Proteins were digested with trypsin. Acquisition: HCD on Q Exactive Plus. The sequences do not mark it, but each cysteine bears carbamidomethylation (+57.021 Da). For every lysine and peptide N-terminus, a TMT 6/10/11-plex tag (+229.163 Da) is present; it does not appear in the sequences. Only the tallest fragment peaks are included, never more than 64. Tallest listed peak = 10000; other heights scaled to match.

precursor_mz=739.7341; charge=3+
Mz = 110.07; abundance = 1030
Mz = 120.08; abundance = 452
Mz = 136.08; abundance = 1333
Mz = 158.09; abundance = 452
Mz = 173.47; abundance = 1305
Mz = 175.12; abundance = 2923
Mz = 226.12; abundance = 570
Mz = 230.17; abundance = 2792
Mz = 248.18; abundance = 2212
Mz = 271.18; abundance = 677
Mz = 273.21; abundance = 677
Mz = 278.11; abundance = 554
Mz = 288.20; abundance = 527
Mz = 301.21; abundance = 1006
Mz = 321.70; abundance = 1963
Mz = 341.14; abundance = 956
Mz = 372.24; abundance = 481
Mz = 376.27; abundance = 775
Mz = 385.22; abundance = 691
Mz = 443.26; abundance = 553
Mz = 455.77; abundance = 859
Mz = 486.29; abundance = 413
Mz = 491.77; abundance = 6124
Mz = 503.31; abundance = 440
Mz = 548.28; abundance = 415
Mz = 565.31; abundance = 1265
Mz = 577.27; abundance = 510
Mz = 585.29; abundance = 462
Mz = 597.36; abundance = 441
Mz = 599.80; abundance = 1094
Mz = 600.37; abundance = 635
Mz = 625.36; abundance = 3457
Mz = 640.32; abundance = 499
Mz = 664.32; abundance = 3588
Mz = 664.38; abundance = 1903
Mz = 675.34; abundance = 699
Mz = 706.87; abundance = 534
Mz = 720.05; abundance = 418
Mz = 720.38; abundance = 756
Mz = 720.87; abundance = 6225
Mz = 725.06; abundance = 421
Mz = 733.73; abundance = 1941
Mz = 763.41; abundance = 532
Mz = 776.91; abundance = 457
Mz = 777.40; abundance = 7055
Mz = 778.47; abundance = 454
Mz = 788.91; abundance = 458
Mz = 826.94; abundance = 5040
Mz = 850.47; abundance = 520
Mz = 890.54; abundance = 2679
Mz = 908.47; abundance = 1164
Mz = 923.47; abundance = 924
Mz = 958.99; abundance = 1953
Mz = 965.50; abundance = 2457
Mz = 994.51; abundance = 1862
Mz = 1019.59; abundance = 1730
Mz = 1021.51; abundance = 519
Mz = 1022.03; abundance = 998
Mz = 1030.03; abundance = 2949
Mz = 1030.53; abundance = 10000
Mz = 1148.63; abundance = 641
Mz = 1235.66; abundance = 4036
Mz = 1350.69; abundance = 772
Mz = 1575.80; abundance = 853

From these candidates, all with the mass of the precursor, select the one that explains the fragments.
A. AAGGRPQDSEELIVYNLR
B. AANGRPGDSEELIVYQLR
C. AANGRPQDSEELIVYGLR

Final answer: A, AAGGRPQDSEELIVYNLR. Count of matched b and y ions: 24 for A, 9 for B and 9 for C.

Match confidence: 0.99
Assignments:
175.12  y1
288.20  y2
565.31  y4
664.38  y5
890.54  y7
1019.59  y8
1148.63  y9
1235.66  y10
1350.69  y11
1575.80  y13
923.47  y16^2
958.99  y17^2
301.21  b1
372.24  b2
486.29  b4
321.70  b5^2
491.77  b8^2
599.80  b10^2
664.32  b11^2
720.87  b12^2
777.40  b13^2
826.94  b14^2
908.47  b15^2
965.50  b16^2
158.09  y1-NH3
271.18  y2-NH3
385.22  y3-NH3
548.28  y4-NH3
625.36  b5-NH3
850.47  b7-NH3
273.21  a1
733.73  parent-H2O^3
226.12  internal PQ
278.11  internal YN
341.14  internal PQD
136.08  Imm-Y
230.17  intact tag